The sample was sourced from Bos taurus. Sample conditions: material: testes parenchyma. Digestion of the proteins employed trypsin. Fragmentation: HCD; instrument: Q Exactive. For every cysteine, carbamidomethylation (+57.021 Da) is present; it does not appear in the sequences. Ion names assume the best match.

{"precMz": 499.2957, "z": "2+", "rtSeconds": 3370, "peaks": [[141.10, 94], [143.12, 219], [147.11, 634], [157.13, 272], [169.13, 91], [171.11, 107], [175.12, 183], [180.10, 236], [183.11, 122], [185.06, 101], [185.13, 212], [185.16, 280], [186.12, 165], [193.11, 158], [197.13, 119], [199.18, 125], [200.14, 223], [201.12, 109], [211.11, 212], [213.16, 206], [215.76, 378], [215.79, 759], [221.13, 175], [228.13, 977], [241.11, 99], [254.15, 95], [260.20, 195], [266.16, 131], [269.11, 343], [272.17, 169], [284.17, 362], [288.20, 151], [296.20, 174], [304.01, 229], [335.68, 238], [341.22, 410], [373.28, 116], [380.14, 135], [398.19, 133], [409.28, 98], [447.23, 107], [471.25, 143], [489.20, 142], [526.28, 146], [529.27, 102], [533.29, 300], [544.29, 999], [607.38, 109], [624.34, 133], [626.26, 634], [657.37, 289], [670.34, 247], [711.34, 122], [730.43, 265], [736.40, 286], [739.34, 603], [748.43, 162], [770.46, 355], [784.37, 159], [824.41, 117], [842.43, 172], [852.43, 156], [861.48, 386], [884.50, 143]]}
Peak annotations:
y1: 147.11
a2: 200.14
b2-NH3: 211.11
b2: 228.13
y2-H2O: 266.16
y2: 284.17
b3: 341.22
internal PYH: 398.19
y3: 447.23
y4-H2O: 526.28
y4: 544.29
y5: 657.37
y6: 770.46
y7: 884.50
Peptide: LNLLPYHK [99%]
Modifications: none; Molecular formula: C48H76N12O11; Calculated monoisotopic mass: 996.5757 Da; Bonds covered: 7 of 7; Species: Bos taurus; Order not shown by the fragments: none